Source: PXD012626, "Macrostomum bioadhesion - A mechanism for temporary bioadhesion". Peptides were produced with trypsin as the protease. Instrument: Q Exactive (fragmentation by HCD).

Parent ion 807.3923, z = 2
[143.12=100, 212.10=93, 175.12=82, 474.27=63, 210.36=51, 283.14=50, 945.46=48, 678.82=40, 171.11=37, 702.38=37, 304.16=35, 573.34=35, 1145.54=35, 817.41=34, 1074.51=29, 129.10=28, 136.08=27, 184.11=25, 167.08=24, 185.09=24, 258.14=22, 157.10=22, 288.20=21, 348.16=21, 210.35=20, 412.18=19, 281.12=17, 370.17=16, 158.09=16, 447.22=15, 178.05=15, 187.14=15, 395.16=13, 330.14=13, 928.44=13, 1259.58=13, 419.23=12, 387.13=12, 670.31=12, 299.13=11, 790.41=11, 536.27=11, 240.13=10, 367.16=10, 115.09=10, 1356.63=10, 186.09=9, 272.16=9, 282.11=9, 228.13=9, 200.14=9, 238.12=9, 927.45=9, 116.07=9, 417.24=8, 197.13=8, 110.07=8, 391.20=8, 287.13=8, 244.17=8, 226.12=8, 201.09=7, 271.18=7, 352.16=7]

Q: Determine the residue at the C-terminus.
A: The residue is arginine (R).

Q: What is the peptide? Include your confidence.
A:
#1 GLSPNAEQDEVGIER [0.99]

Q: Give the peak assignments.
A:
m/z 129.10: int VG-CO
m/z 143.12: a2
m/z 157.10: int VG
m/z 158.09: y1-NH3
m/z 167.08: int SP-H2O
m/z 171.11: b2
m/z 175.12: y1
m/z 184.11: int PN-CO
m/z 185.09: int SP
m/z 186.09: int NA
m/z 201.09: int AE
m/z 212.10: int PN
m/z 240.13: b3-H2O
m/z 258.14: b3
m/z 281.12: int SPN-H2O
m/z 283.14: int PNA
m/z 287.13: y2-NH3
m/z 299.13: int SPN
m/z 304.16: y2
m/z 370.17: int SPNA
m/z 412.18: int PNAE
m/z 417.24: y3
m/z 474.27: y4
m/z 573.34: y5
m/z 670.31: y12-NH3 2+
m/z 678.82: y12 2+
m/z 702.38: y6
m/z 817.41: y7
m/z 927.45: y8-H2O
m/z 928.44: y8-NH3
m/z 945.46: y8
m/z 1074.51: y9
m/z 1145.54: y10
m/z 1259.58: y11
m/z 1356.63: y12

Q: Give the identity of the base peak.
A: The signal at m/z 143.12 is annotated a2: the first 2 residues (GL), charge 1+, minus CO.

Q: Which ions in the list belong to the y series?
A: y1, y2, y3, y4, y5, y6, y7, y8, y9, y10, y11 and y12.

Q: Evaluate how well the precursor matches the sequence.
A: A theoretical m/z of 807.3919 puts the error at +0.5 ppm.